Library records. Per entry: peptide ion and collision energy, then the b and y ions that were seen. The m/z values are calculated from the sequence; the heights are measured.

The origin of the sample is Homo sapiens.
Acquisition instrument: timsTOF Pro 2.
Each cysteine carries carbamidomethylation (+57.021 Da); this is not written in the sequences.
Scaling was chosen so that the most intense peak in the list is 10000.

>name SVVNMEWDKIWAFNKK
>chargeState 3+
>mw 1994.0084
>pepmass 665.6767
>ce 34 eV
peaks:
#1 286.176 (6045) b3
#2 389.251 (7759) y3
#3 397.221 (10000) y6(2+)
#4 400.219 (895) b4
#5 517.811 (5596) y8(2+)
#6 536.319 (3955) y4
#7 607.356 (5596) y5
#8 660.302 (746) b6
#9 668.364 (10000) y10(2+)
#10 732.885 (8433) y11(2+)
#11 793.436 (7241) y6
#12 798.406 (9551) y12(2+)
#13 803.890 (2837) b13(2+)
#14 855.427 (9775) y13(2+)
#15 860.911 (5596) b14(2+)
#16 904.961 (5522) y14(2+)
#17 906.520 (4478) y7
#18 961.408 (4180) b8
#19 1034.615 (4553) y8
#20 1089.503 (6567) b9
#21 1149.641 (5972) y9
#22 1202.587 (2462) b10
#23 1335.721 (3359) y10
//

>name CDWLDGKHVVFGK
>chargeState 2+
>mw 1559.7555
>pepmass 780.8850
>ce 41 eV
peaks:
#1 276.065 (10000) b2
#2 351.203 (5752) y3
#3 450.271 (4812) y4
#4 462.144 (4624) b3
#5 549.340 (1500) y5
#6 575.228 (7749) b4
#7 686.398 (8374) y6
#8 690.255 (3687) b5
#9 747.277 (7373) b6
#10 814.493 (3062) y7
#11 871.515 (7002) y8
#12 875.372 (4375) b7
#13 986.542 (6187) y9
#14 1012.431 (1937) b8
#15 1099.626 (2812) y10
#16 1111.499 (2063) b9
#17 1210.567 (4438) b10
#18 1285.705 (562) y11
#19 1357.636 (4062) b11
//

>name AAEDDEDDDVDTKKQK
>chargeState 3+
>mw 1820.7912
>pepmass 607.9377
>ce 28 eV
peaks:
#1 272.124 (8013) b3
#2 387.151 (10000) b4
#3 403.266 (3142) y3
#4 596.296 (3350) y10(2+)
#5 631.221 (3088) b6
#6 632.409 (3247) y5
#7 660.818 (5967) y11(2+)
#8 718.331 (4817) y12(2+)
#9 775.844 (6543) y13(2+)
#10 840.366 (5444) y14(2+)
#11 846.504 (3403) y7
#12 875.884 (4136) y15(2+)
#13 976.301 (2198) b9
//

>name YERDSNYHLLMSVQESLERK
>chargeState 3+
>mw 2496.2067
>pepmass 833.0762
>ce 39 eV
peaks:
#1 303.214 (3381) y2
#2 432.257 (4316) y3
#3 533.223 (10000) b8(2+)
#4 538.291 (648) y9(2+)
#5 545.341 (1511) y4
#6 589.765 (2014) b9(2+)
#7 632.373 (4102) y5
#8 646.307 (6763) b10(2+)
#9 651.273 (5254) b5
#10 711.827 (3958) b11(2+)
#11 716.895 (7842) y12(2+)
#12 761.415 (4316) y6
#13 785.424 (5757) y13(2+)
#14 804.877 (4246) b13(2+)
#15 889.474 (3596) y7
#16 928.380 (3167) b7
#17 933.428 (3452) b15(2+)
#18 976.944 (7051) b16(2+)
#19 988.542 (4460) y8
#20 1065.438 (4531) b8
#21 1075.574 (3740) y9
#22 1178.522 (7412) b9
#23 1206.615 (3596) y10
#24 1319.699 (3669) y11
//

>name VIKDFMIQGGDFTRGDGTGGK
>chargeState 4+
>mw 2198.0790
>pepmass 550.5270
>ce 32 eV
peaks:
#1 204.134 (2029) y2
#2 261.156 (2529) y3
#3 374.191 (1323) y8(2+)
#4 419.225 (2971) y5
#5 424.715 (2354) y9(2+)
#6 456.282 (2942) b4
#7 498.249 (2646) y10(2+)
#8 534.252 (2264) y6
#9 555.762 (2235) y11(2+)
#10 584.273 (2646) y12(2+)
#11 591.273 (3501) y7
#12 603.350 (1559) b5
#13 612.784 (10000) y13(2+)
#14 676.813 (2529) y14(2+)
#15 733.355 (3059) y15(2+)
#16 734.391 (3088) b6
#17 747.374 (618) y8
#18 798.875 (2354) y16(2+)
#19 847.475 (1882) b7
#20 848.422 (823) y9
#21 872.410 (2118) y17(2+)
#22 929.923 (2971) y18(2+)
#23 975.533 (1147) b8
#24 995.490 (2617) y10
#25 1167.539 (2412) y12
#26 1224.560 (1412) y13
#27 1352.619 (588) y14
//

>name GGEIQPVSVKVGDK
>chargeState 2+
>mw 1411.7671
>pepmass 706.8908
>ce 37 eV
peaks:
#1 244.093 (4561) b3
#2 319.161 (2637) y3
#3 357.177 (5220) b4
#4 485.235 (10000) b5
#5 546.325 (7471) y5
#6 582.288 (4395) b6
#7 645.393 (2803) y6
#8 681.357 (3406) b7
#9 732.425 (494) y7
#10 768.389 (6211) b8
#11 831.493 (2142) y8
#12 928.546 (6099) y9
#13 1056.605 (3186) y10
#14 1094.620 (4341) b11
#15 1266.669 (1044) b13
#16 1298.731 (2527) y12
//

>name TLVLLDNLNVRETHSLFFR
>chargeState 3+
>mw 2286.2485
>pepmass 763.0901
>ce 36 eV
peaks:
#1 215.139 (2047) b2
#2 314.207 (1810) b3
#3 427.292 (4185) b4
#4 582.340 (1692) y4
#5 655.403 (1989) b6
#6 669.372 (979) y5
#7 703.370 (3115) y11(2+)
#8 759.912 (950) y12(2+)
#9 806.431 (1335) y6
#10 816.934 (1899) y13(2+)
#11 874.447 (6738) y14(2+)
#12 930.989 (6616) y15(2+)
#13 987.531 (4509) y16(2+)
#14 1037.066 (10000) y17(2+)
#15 1095.641 (2463) b10
//

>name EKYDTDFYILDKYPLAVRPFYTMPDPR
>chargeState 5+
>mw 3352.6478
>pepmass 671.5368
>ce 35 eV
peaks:
#1 272.172 (5796) y2
#2 387.199 (7852) y3
#3 421.208 (7012) b3
#4 484.251 (7661) y4
#5 588.266 (6357) b9(2+)
#6 615.292 (4111) y5
#7 637.283 (4392) b5
#8 689.850 (8223) y11(2+)
#9 716.340 (10000) y6
#10 752.310 (4673) b6
#11 847.901 (6821) b13(2+)
#12 899.378 (6543) b7
#13 976.017 (5889) y16(2+)
#14 1062.442 (4485) b8
#15 1146.614 (2336) y19(2+)
#16 1175.526 (3552) b9
#17 1279.625 (6074) y10
#18 1288.610 (1682) b10
#19 1319.665 (5420) b21(2+)
#20 1370.189 (6450) b22(2+)
#21 1403.637 (5703) b11
#22 1435.709 (934) b23(2+)
#23 1531.731 (5420) b12
//

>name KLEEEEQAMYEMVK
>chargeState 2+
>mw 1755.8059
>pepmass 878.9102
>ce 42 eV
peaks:
#1 377.222 (10000) y3
#2 500.271 (7549) b4
#3 871.405 (2449) y7
#4 957.452 (2654) b8
#5 999.464 (5410) y8
#6 1088.493 (1021) b9
#7 1386.592 (7451) y11
#8 1515.634 (5103) y12
#9 1628.718 (5000) y13
//

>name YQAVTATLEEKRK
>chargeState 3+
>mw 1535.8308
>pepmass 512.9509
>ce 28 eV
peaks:
#1 292.129 (1471) b2
#2 303.214 (1215) y2
#3 363.166 (1215) b3
#4 431.309 (1130) y3
#5 452.267 (2622) y7(2+)
#6 487.785 (3113) y8(2+)
#7 538.309 (3923) y9(2+)
#8 560.352 (917) y4
#9 587.843 (2239) y10(2+)
#10 623.362 (10000) y11(2+)
#11 634.320 (1237) b6
#12 687.391 (2793) y12(2+)
#13 689.394 (1919) y5
#14 802.478 (2430) y6
#15 848.451 (1215) b8
#16 903.526 (1215) y7
#17 974.563 (1109) y8
#18 1075.611 (1322) y9
#19 1245.716 (917) y11
//